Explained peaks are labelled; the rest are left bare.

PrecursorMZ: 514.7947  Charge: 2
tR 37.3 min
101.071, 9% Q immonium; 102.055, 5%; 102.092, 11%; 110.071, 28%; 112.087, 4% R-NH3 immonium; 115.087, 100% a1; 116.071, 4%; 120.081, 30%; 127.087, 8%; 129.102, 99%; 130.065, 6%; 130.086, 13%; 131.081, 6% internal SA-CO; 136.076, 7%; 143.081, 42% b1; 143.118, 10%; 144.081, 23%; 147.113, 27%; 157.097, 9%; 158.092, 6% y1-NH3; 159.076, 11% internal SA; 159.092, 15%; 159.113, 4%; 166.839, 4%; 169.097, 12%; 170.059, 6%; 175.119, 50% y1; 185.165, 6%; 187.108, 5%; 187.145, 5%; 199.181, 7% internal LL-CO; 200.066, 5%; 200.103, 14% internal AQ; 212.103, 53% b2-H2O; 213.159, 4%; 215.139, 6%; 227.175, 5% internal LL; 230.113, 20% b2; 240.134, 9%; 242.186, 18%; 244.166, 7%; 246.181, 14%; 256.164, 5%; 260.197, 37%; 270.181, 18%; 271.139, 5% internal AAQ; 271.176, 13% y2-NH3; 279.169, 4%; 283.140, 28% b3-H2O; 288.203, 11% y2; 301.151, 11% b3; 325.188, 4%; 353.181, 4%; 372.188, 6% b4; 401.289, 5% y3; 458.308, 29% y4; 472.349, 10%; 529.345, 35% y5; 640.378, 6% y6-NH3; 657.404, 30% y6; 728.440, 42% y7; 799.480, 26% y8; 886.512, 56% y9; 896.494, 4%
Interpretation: [Carbamyl]-VSAAQAGLLR
Probability correct: 99%
Modified residues: carbamylation on the N-terminus | Elemental formula: C43H77N15O14 | Monoisotopic mass: 1027.5774 Da | Precursor mass error: -2.5 ppm | Intensity explained: 56% | Backbone bonds with an ion: 9 of 9 | Protein: Secretory carrier-associated membrane protein 2 (SCAMP2, O15127) | Species: Homo sapiens | Order not fixed by the main ion series: none

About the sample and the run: The sample was prepared from Homo sapiens. Recorded for this sample: clinical group: histologically normal; time: adult; material: monocytes; extract: basic reversed-phase peptide fractionation; method: basic reversed-phase fractionation, LTQ Orbitrap Velos; fraction: 08. Fragmentation | HCD.